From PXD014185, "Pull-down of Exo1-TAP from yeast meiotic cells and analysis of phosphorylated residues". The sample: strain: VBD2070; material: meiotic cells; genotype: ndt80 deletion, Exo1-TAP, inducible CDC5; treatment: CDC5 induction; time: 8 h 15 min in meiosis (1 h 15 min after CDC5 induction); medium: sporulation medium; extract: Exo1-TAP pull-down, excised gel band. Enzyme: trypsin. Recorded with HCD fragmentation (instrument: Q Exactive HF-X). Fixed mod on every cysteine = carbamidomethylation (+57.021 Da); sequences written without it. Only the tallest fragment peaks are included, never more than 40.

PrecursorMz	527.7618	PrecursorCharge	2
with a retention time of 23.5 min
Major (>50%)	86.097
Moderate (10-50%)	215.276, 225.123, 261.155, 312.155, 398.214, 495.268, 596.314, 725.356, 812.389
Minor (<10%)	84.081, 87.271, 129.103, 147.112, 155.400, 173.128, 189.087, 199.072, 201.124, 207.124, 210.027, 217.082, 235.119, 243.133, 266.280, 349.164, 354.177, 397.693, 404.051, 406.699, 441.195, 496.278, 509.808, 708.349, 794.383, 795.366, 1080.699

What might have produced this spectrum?
* [Acetyl]-SISETPHNK | confident

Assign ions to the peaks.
[(86.097, "Imm-L/I"), (812.389, "y7+"), (495.268, "y4+"), (225.123, "b2-H2O+"), (398.214, "y3+"), (312.155, "b3-H2O+"), (725.356, "y6+"), (596.314, "y5+"), (261.155, "y2+"), (243.133, "b2+"), (129.103, "y1-H2O+"), (397.693, "b7++"), (406.699, "y7++"), (199.072, "int SE-H2O"), (173.128, "int IS-CO"), (147.112, "y1+"), (217.082, "int SE"), (201.124, "int IS"), (795.366, "y7-NH3+"), (84.081, "Imm-K-NH3"), (349.164, "int PHN"), (441.195, "b4-H2O+"), (207.124, "int PH-CO"), (189.087, "int SE-CO"), (235.119, "int PH"), (354.177, "y6-H2O++")]